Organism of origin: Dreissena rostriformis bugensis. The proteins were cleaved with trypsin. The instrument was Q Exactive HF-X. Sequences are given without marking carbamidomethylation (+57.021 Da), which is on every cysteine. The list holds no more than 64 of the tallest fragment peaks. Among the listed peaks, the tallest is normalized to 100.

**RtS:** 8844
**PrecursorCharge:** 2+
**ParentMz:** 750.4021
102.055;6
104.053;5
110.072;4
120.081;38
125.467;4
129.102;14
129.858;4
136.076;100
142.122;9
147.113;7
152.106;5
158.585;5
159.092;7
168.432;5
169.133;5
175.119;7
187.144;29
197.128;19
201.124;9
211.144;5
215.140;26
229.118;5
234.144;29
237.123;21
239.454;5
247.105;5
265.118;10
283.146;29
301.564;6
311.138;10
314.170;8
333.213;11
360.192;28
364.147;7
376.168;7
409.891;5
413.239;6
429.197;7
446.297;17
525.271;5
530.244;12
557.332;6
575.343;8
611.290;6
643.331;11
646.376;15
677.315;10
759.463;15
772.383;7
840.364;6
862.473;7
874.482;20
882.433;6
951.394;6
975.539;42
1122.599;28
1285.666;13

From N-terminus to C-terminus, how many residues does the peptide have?
Residue count: 13.

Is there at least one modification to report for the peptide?
The answer is no.

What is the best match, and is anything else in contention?
1. LTYFTDLAELVSK: 99%

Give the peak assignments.
136.076 immonium Y
975.539 y9+
120.081 immonium F
234.144 y2+
187.144 a2+
283.146 int. YF-CO
1122.599 y10+
360.192 b3-H2O+
215.140 b2+
237.123 int. TY-CO
874.482 y8+
197.128 b2-H2O+
446.297 y4+
646.376 y6+
759.463 y7+
129.102 y1-H2O+
1285.666 y11+
333.213 y3+
643.331 y11++
311.138 int. YF
265.118 int. TY
201.124 int. DL-CO
314.170 int. LAE
575.343 y5+
429.197 int. DLAE
147.113 y1+
413.239 int. AELV
557.332 y5-H2O+
102.055 immonium E
525.271 b4+
229.118 int. DL
247.105 int. TY-H2O